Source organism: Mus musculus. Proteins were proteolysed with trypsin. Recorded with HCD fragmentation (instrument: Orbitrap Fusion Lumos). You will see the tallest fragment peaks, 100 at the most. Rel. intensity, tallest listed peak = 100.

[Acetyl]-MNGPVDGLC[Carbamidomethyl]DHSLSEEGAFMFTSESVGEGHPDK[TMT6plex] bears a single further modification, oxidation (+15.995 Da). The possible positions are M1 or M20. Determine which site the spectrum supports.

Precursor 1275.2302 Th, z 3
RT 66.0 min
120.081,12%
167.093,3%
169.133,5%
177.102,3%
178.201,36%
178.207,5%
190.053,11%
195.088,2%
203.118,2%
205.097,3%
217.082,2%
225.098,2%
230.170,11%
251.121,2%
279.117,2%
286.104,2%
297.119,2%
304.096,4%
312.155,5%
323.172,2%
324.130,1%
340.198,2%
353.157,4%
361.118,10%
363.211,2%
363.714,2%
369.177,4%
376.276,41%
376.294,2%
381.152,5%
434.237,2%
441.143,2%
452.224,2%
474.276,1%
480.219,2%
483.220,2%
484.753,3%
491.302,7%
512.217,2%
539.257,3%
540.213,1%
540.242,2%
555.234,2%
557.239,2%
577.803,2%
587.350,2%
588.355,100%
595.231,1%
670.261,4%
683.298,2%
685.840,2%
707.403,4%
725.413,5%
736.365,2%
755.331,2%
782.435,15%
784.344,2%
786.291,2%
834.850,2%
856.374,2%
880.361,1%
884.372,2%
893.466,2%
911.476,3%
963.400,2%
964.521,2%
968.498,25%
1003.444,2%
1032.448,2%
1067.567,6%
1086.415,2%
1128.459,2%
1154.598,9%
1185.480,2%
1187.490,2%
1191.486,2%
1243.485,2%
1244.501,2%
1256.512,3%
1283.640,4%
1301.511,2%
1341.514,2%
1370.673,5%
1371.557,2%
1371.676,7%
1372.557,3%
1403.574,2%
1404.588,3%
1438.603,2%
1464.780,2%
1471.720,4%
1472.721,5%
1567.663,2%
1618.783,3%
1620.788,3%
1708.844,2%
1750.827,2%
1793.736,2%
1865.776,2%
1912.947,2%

The location is M1: [Acetyl]-M[Oxidation]NGPVDGLC[Carbamidomethyl]DHSLSEEGAFMFTSESVGEGHPDK[TMT6plex]. Ion(s) b(1) at 190.053, b(2) at 304.096 and b(3) at 361.118: match for M1, no match for M20.

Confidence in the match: 0.99
Labelled peaks:
immonium F	120.08
GH-28 internal	167.09
b(1)	190.05
GH internal	195.09
SE internal	217.08
HS internal	225.10
whole tag	230.17
FM-28 internal	251.12
FM internal	279.12
b(3)-64	297.12
b(2)	304.10
PVD internal	312.16
EGH internal	324.13
b(3)	361.12
y(4)^2	363.21
GPVD internal	369.18
y(1)	376.28
GEGH internal	381.15
b(4)-17	441.14
y(2)-17	474.28
y(7)^2	484.75
y(2)	491.30
b(5)-17	540.21
b(5)	557.24
y(9)^2	577.80
y(3)	588.36
y(11)^2	685.84
y(4)-18	707.40
y(4)	725.41
y(12)^2	736.37
y(5)	782.44
y(6)-18	893.47
y(6)	911.48
y(7)	968.50
y(8)	1067.57
y(9)	1154.60
y(10)	1283.64
b(12)	1341.51
y(11)	1370.67
y(11) isotope	1371.68
y(12)	1471.72
y(12) isotope	1472.72
y(13)	1618.78